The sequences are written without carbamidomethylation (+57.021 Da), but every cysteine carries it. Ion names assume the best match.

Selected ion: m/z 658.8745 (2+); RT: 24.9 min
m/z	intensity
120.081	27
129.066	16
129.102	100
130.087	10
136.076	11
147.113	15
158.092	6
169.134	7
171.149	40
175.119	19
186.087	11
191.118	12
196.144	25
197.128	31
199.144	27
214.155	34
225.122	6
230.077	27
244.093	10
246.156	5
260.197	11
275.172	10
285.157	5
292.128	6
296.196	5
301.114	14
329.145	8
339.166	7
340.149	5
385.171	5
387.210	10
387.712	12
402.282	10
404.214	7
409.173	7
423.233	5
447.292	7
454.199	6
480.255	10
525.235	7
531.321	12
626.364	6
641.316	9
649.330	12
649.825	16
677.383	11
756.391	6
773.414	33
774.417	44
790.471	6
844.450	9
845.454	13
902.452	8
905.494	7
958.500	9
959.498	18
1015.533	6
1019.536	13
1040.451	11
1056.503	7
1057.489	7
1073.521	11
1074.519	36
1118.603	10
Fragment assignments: 147.113 = y1 | 447.292 = y4 | 677.383 = y6 | 790.471 = y7 | 905.494 = y8 | 1019.536 = y9 | 1118.603 = y10 | 199.144 = b2 | 129.102 = y1-H2O | 130.087 = y1-NH3 | 171.149 = a2
Candidates: {"VVVNDITETAKK": "99%"}
Modifications: none | Theoretical neutral mass: 1315.7347 Da | Precursor mass error: -0.2 ppm | Explained intensity: 27% | Protein: 2',3'-cyclic-nucleotide 2'-phosphodiesterase/3'-nucleotidase (cpdB, B4F2Y1) | Position in protein: 198-209 | Precursor neutral mass: 1315.734 Da

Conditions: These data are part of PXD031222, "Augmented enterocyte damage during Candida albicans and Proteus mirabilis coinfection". The study covers Candida albicans and Proteus mirabilis HI4320. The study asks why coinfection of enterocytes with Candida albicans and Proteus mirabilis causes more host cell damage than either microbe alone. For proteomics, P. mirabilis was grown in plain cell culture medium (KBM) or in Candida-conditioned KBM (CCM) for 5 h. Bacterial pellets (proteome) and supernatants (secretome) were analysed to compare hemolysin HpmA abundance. Conditions of this sample: strain: HI4320; medium: KBM cell culture medium; treatment: none (unconditioned medium); time: 5 h. Proteins were digested with trypsin. Note that the instrument was Q Exactive HF.